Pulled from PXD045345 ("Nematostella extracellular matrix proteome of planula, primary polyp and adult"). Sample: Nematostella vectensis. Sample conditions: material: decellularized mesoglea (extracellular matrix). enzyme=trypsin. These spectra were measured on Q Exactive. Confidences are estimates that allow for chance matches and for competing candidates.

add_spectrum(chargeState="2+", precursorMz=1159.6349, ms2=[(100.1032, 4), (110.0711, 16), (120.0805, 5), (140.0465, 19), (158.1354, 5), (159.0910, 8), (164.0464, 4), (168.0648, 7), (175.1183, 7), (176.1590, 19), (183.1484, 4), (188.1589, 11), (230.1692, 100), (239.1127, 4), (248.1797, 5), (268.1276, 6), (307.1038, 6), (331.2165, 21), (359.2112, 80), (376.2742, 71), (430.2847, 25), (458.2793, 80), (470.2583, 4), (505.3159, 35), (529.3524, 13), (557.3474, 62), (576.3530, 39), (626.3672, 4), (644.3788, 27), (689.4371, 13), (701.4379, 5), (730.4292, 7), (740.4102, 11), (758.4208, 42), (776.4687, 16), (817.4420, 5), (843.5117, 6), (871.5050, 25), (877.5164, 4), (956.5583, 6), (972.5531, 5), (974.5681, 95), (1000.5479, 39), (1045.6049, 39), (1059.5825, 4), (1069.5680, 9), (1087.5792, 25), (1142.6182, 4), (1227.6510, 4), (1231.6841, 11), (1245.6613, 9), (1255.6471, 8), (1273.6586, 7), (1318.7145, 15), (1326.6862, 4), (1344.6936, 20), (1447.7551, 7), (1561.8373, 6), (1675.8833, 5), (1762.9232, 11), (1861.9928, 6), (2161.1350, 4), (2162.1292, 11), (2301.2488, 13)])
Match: (tmt)-EVVSNLESWAPTSLAEK(tmt)
Posterior probability: 0.99
PTMs: a TMT 6/10/11-plex tag on the N-terminus and a TMT 6/10/11-plex tag on K17 | Formula: C98[13C]8H170N22[15N]2O33 | Matched intensity: 84% | Bonds covered: 16 of 16 | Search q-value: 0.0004 | Protein's organism: Nematostella vectensis | Order not fixed by the main ion series: none
Fragment annotation: tag ion = 230.1692; y_7 = 974.5681; b_2 = 458.2793; b_1 = 359.2112; y_1 = 376.2742; b_3 = 557.3474; b_5 = 758.4208; y_8 = 1045.6049; y_3 = 576.3530; b_7 = 1000.5479; y_2 = 505.3159; b_4 = 644.3788; a_2 = 430.2847; b_8 = 1087.5792; b_6 = 871.5050; a_1 = 331.2165; b_10 = 1344.6936; y_5 = 776.4687; y_10 = 1318.7145; a_3 = 529.3524; y_4 = 689.4371; y_9 = 1231.6841; b_5-H2O = 740.4102; b_8-H2O = 1069.5680; a_9 = 1245.6613; immonium W = 159.0910; b_9-H2O = 1255.6471; y_11 = 1447.7551; b_9 = 1273.6586; a_5 = 730.4292; y_7-H2O = 956.5583; a_6 = 843.5117; a_7 = 972.5531; y_6 = 877.5164; int(PTSLA) = 470.2583; a_8 = 1059.5825; b_4-H2O = 626.3672; b_10-H2O = 1326.6862